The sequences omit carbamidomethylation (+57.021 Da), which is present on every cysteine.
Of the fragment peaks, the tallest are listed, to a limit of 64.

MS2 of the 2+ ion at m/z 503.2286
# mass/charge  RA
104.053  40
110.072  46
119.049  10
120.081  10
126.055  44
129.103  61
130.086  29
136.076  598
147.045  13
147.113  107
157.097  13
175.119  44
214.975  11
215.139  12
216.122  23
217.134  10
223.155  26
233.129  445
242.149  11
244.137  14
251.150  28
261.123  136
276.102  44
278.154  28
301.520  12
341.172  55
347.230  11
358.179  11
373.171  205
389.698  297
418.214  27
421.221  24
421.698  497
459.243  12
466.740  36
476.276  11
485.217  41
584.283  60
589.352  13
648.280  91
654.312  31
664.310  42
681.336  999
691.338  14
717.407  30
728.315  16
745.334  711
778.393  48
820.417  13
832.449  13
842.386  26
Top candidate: YPPYYM[Oxidation]R (confidence 0.95)
PTMs: oxidation on M6
Precursor error: +0.1 ppm
Backbone bonds with an ion: 5 of 6
Measured neutral mass: 1004.443 Da
Fragment ions:
| m/z | ion |
|---|---|
| 104.053 | imm. M |
| 136.076 | imm. Y |
| 175.119 | y1 |
| 233.129 | a2 |
| 261.123 | b2 |
| 341.172 | y5-CH4SO²⁺ |
| 358.179 | b3 |
| 373.171 | y5²⁺ |
| 389.698 | y6-CH4SO²⁺ |
| 421.221 | y3-CH4SO |
| 421.698 | y6²⁺ |
| 485.217 | y3 |
| 584.283 | y4-CH4SO |
| 648.280 | y4 |
| 681.336 | y5-CH4SO |
| 728.315 | y5-NH3 |
| 745.334 | y5 |
| 778.393 | y6-CH4SO |
| 842.386 | y6 |

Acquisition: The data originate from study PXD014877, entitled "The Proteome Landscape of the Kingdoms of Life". Sample details: organism: Gallus gallus; fraction: high-pH fraction 7. Proteins were cut into peptides with trypsin. MS instrument: Q Exactive | fragmentation: HCD.